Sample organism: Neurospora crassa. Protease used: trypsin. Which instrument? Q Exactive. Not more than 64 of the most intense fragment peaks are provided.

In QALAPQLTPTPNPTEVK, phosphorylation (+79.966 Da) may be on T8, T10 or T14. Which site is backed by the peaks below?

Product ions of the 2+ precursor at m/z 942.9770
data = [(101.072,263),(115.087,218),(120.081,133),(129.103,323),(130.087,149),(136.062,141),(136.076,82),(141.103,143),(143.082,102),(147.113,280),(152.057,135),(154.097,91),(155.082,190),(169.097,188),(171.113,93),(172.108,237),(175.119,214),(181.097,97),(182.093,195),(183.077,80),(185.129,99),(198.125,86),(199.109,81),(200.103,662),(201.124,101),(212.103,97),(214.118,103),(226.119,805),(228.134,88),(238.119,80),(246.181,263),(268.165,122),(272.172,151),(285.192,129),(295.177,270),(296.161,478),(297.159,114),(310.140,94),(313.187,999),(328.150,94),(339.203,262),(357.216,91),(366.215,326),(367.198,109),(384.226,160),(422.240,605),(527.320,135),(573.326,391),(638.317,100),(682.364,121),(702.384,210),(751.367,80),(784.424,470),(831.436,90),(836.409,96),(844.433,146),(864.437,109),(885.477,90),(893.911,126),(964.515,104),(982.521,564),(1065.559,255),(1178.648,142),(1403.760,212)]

Result: site T8, QALAPQLT[Phospho]PTPNPTEVK. It is T8, and not T10, that fits y8 at 885.477 and y9 at 982.521. Putting the modification on T8 matches y5 at 573.326, y7 at 784.424 and y9 at 982.521; putting it on T14 does not.

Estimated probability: 0.99
Explained peaks: 147.113 y1; 246.181 y2; 573.326 y5; 784.424 y7; 885.477 y8; 982.521 y9; 751.367 y13²⁺; 200.103 b2; 313.187 b3; 384.226 b4; 129.103 y1-H2O; 130.087 y1-NH3; 357.216 y3-H2O; 964.515 y9-H2O; 1065.559 y10-H3PO4; 1178.648 y11-H3PO4; 1403.760 y13-H3PO4; 702.384 y13-H3PO4²⁺; 182.093 b2-H2O; 183.077 b2-NH3; 295.177 b3-H2O; 296.161 b3-NH3; 366.215 b4-H2O; 367.198 b4-NH3; 101.072 a1; 172.108 a2; 285.192 a3; 141.103 int. AP-CO; 169.097 int. AP; 171.113 int. PT-CO; 181.097 int. PT-H2O; 185.129 int. AL; 198.125 int. PQ-CO; 199.109 int. PT; 212.103 int. PN; 226.119 int. PQ; 310.140 int. PTE-H2O; 328.150 int. PTE; 339.203 int. PQL; 638.317 int. PNPTEV